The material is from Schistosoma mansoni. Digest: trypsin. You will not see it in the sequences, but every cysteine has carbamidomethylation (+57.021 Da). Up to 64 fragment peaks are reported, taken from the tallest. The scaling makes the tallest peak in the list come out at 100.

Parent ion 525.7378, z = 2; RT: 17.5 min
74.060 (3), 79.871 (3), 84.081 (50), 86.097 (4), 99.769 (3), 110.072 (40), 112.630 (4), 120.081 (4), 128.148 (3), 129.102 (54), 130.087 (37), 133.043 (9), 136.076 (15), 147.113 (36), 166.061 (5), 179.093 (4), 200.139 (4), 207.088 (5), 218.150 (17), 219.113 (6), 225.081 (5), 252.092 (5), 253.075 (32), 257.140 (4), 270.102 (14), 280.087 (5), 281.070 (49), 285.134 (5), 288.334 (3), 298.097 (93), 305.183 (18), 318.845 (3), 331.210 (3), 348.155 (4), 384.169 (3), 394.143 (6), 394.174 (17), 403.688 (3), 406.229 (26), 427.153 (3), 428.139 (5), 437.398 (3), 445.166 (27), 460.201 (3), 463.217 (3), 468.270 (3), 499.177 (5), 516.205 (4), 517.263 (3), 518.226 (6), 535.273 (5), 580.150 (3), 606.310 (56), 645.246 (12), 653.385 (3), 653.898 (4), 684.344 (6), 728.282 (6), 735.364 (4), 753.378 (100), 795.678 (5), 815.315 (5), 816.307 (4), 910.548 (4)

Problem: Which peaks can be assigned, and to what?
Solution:
y1: 147.113
y2: 218.150
y3: 305.183
y4: 406.229
y5: 535.273
y6: 606.310
y7: 753.378
b2: 298.097
b3: 445.166
b4: 516.205
b5: 645.246
y1-H2O: 129.102
y1-NH3: 130.087
y2-H2O: 200.139
y5-H2O: 517.263
y7-H2O: 735.364
b2-H2O: 280.087
b3-H2O: 427.153
b6-H2O: 728.282
b7-H2O: 815.315
a1: 133.043
a2: 270.102
int. FA: 219.113
int. HF-CO: 257.140
int. HF: 285.134
int. FAE: 348.155
Imm-T: 74.060
Imm-K-NH3: 84.081
Imm-H: 110.072
Imm-F: 120.081

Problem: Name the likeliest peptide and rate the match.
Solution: CHFAETSAK (confidence 0.99)

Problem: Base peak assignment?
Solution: It is y7 at m/z 753.378: the last 7 residues (FAETSAK), charge 1+.

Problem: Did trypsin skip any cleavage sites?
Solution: No.

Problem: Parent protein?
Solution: small monomeric GTPase (G4VFV4), residues 140 to 148.

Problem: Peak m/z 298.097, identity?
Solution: Peak at m/z 298.097, assigned b2: the first 2 residues (CH), charge 1+.